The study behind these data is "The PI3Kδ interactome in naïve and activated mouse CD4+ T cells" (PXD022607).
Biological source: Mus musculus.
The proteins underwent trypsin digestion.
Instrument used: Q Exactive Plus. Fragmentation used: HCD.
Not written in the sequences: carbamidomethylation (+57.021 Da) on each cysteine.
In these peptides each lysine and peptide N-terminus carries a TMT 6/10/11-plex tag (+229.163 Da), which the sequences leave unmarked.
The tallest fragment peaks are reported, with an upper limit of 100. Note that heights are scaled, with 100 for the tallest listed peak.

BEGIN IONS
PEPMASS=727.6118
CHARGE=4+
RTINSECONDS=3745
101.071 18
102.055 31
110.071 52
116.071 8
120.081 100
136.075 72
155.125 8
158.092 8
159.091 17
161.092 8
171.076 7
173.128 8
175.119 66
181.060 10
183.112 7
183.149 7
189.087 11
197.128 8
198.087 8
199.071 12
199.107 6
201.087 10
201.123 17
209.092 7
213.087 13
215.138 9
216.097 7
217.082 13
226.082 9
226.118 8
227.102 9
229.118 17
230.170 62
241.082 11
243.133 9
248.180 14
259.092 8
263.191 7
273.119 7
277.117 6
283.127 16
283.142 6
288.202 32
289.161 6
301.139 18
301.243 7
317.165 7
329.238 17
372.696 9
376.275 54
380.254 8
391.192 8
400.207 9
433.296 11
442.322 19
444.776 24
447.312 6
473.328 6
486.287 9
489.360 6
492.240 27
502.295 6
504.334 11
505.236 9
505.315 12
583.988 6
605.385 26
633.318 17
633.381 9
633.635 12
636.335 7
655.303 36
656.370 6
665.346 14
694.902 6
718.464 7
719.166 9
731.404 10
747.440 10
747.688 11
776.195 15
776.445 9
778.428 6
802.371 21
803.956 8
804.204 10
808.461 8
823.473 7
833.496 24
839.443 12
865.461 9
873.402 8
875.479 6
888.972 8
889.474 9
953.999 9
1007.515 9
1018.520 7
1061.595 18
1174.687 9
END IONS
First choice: VLYIDIDIHHGDGVEEAFYTTDR
P(correct): 0.99
Chemical formula: C128[13C]4H196N31[15N]O42; Error: -3.7 ppm; Explained intensity: 45%; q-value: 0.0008; Residues the ladder does not order: I6-D7, H9-G13, T21-D22
Assigned peaks: {"102.055": "imm(E)", "110.071": "imm(H)", "120.081": "imm(F)", "136.075": "imm(Y)", "158.092": "y1-NH3", "175.119": "y1", "230.170": "cleaved tag", "273.119": "y2-NH3", "301.243": "a1", "329.238": "b1", "391.192": "y3", "442.322": "b2", "492.240": "y4", "605.385": "b3", "655.303": "y5", "718.464": "b4", "802.371": "y6", "833.496": "b5", "839.443": "b13 2+", "873.402": "y7", "888.972": "b14 2+", "889.474": "b14 2+ isotope", "1061.595": "b7", "1174.687": "b8"}